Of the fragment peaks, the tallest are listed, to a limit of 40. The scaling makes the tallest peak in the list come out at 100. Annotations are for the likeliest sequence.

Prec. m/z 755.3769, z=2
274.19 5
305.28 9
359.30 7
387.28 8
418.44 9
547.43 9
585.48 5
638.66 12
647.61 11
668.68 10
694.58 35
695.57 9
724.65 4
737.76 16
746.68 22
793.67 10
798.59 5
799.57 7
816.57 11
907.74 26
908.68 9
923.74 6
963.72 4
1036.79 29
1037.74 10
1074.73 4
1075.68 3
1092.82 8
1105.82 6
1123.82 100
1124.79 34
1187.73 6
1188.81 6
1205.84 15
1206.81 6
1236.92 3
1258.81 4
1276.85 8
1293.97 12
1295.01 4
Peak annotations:
m/z 274.19: b3
m/z 305.28: y3
m/z 387.28: b4
m/z 418.44: y4
m/z 547.43: y5
m/z 585.48: b6-H2O
m/z 638.66: y12-H2O++
m/z 647.61: y12++
m/z 694.58: y6
m/z 695.57: y6 13C
m/z 746.68: parent-H2O++
m/z 793.67: y7
m/z 798.59: b8-H2O
m/z 799.57: b8-NH3
m/z 816.57: b8
m/z 907.74: y8
m/z 908.68: y8 13C
m/z 963.72: b9
m/z 1036.79: y9
m/z 1037.74: y9 13C
m/z 1074.73: b10-H2O
m/z 1092.82: b10
m/z 1105.82: y10-H2O
m/z 1123.82: y10
m/z 1124.79: y10 13C
m/z 1187.73: b11-H2O
m/z 1205.84: b11
m/z 1206.81: b11 13C
m/z 1236.92: y11
m/z 1258.81: b12-H2O
m/z 1293.97: y12
m/z 1295.01: y12 13C
Suggested sequence: TDGLSENVFEIASK
Confidence in the match: near certain, 99%
Mods: none; Elemental formula: C65H104N16O25; Calculated monoisotopic mass: 1508.7359 Da; Precursor error: +2.2 ppm; Explained intensity: 88%; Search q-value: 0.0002; Precursor neutral mass: 1508.739 Da

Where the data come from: In terms of species, the sample is from Selaginella moellendorffii. Protease: trypsin. Data acquired on Orbitrap Fusion Lumos. The fragment scans are low resolution (about ±0.5 m/z).